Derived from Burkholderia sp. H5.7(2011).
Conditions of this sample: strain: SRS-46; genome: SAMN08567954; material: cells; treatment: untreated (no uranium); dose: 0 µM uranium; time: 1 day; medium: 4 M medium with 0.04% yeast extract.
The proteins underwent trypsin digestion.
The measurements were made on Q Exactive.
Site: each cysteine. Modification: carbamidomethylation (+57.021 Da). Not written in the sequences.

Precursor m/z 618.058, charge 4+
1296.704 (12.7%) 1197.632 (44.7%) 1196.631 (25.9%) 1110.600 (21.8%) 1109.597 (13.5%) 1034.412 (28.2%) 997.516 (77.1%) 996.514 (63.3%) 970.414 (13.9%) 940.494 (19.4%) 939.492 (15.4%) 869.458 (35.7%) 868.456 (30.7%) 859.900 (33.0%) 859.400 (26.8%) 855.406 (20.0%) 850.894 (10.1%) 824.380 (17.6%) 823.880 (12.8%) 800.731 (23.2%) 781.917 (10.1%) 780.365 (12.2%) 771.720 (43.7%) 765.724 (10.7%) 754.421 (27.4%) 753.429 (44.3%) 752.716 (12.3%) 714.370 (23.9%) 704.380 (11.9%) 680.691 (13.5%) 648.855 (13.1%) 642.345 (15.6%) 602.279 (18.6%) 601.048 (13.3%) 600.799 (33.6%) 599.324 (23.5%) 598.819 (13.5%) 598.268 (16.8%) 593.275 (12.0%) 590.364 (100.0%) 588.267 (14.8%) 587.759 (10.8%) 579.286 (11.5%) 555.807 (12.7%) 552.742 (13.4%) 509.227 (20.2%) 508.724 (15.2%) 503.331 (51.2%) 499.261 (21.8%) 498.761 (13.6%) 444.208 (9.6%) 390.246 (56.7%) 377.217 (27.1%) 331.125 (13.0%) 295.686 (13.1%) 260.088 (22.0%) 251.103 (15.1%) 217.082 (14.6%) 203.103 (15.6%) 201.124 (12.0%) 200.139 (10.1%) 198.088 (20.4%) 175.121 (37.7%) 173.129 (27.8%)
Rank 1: ASGDTDAKYHQVSLGADYSLSKR
Match probability: 99%
Runners-up: none
PTMs: none; Monoisotopic mass: 2468.1932 Da; Share of listed intensity explained: 43%; Observed mass: 2468.203 Da
Peak identities: 175.121 (y1) | 198.088 (b3-H2O) | 260.088 (internal SGD) | 295.686 (y5++) | 331.125 (b4) | 377.217 (y6++) | 390.246 (y3) | 498.761 (y9++) | 503.331 (y4) | 587.759 (b11++) | 590.364 (y5) | 598.819 (y11++) | 753.429 (y6) | 868.456 (y7) | 939.492 (y8) | 996.514 (y9) | 997.516 (y9 13C) | 1109.597 (y10) | 1196.631 (y11)